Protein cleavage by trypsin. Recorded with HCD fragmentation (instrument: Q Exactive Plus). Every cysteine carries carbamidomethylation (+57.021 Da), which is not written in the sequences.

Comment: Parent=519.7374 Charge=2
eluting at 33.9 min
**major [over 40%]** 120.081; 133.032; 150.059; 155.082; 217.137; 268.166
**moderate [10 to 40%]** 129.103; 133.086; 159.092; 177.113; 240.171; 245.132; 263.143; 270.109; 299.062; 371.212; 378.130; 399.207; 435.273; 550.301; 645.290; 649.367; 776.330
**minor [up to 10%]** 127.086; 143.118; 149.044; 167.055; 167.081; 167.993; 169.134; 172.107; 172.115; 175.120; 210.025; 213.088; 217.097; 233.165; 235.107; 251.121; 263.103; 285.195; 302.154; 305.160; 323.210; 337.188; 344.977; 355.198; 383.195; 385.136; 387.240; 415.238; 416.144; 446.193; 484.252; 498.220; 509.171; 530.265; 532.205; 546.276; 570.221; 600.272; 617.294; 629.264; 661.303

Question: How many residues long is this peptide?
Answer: It has 9 residues.

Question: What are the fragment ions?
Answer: 150.059 [y1 +M] | 263.143 [y2 +L] | 263.103 [b2 +FD] | 378.130 [b3 +D] | 532.205 [b5 +PG] | 645.290 [b6 +L] | 776.330 [b7 +M] | 245.132 [y2-18] | 235.107 [a2] | 617.294 [a6] | 268.166 [int(PGL)] | 270.109 [int(DPG)] | 302.154 [int(GLM)] | 383.195 [int(DPGL)] | 385.136 [int(DDPG)] | 399.207 [int(PGLM)] | 415.238 [int(GLML)] | 120.081 [immonium F]

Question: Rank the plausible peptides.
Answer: FDDPGLMLM (0.99)

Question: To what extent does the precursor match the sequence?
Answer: The calculated m/z equals 519.7354; accordingly, the error equals +3.9 ppm.

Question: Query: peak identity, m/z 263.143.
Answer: m/z 263.143 is due to y2, that is, the last 2 residues (LM), charge 1+.